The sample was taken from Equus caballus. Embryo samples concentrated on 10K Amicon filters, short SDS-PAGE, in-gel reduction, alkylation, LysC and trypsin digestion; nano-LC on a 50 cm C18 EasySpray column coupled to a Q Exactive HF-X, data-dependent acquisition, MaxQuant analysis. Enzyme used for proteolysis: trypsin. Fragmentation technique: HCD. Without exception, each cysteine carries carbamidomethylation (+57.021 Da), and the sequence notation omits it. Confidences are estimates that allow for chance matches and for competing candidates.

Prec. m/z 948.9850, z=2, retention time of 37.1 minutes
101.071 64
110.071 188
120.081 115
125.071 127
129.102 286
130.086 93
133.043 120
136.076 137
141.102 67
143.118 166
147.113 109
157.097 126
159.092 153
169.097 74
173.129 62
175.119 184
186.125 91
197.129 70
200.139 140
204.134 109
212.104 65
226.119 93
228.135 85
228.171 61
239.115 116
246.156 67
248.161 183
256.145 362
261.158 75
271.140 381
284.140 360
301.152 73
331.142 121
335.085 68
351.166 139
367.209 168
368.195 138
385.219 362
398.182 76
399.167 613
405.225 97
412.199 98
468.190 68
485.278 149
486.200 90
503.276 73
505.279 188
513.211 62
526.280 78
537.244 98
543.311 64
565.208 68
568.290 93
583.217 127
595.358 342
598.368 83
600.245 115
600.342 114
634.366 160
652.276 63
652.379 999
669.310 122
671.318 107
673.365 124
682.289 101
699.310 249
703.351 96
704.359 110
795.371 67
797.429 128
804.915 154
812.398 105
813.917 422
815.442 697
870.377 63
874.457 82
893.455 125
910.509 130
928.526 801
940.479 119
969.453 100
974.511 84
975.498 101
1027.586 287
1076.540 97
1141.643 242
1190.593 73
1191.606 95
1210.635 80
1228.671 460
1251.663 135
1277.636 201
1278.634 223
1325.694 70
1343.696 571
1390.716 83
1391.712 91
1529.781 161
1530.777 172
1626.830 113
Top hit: VGNPWDSNVLYGPLHTK
Estimated confidence: 0.99
Molecular formula: C87H129N23O25; Monoisotopic mass: 1895.9530 Da; Precursor mass error: +1.3 ppm; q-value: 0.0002; Measured neutral mass: 1895.955 Da; Order not shown by the fragments: V1-G2, P13-L14
Identified fragments:
m/z 652.379: y6
m/z 928.526: y8
m/z 815.442: y7
m/z 399.167: int(PWD)
m/z 1343.696: y12
m/z 1228.671: y11
m/z 813.917: y14²⁺
m/z 271.140: b3
m/z 256.145: int(PW-CO)
m/z 385.219: y3
m/z 284.140: int(PW)
m/z 595.358: y5
m/z 1027.586: y9
m/z 129.102: a2
m/z 699.310: int(PWDSNV)
m/z 1141.643: y10
m/z 110.071: H immonium
m/z 248.161: y2
m/z 1530.777: y13+i
m/z 367.209: y3-H2O
m/z 1529.781: y13
m/z 634.366: y6-H2O
m/z 804.915: y14-H2O²⁺
m/z 159.092: W immonium
m/z 351.166: b4-NH3
m/z 368.195: b4
m/z 136.076: Y immonium
m/z 910.509: y8-H2O
m/z 797.429: y7-H2O
m/z 157.097: b2
m/z 940.479: p-NH3²⁺
m/z 239.115: int(HT)
m/z 600.245: int(PWDSN)
m/z 1626.830: y14
m/z 147.113: y1
m/z 969.453: b9
m/z 537.244: b5-NH3
m/z 405.225: int(GPLH)
m/z 130.086: y1-NH3
m/z 486.200: int(PWDS)
m/z 398.182: int(NPW)
m/z 301.152: int(SNV)
m/z 1325.694: y12-H2O
m/z 212.104: int(NP)
m/z 652.276: b6-NH3
m/z 870.377: b8
m/z 513.211: int(NPWD)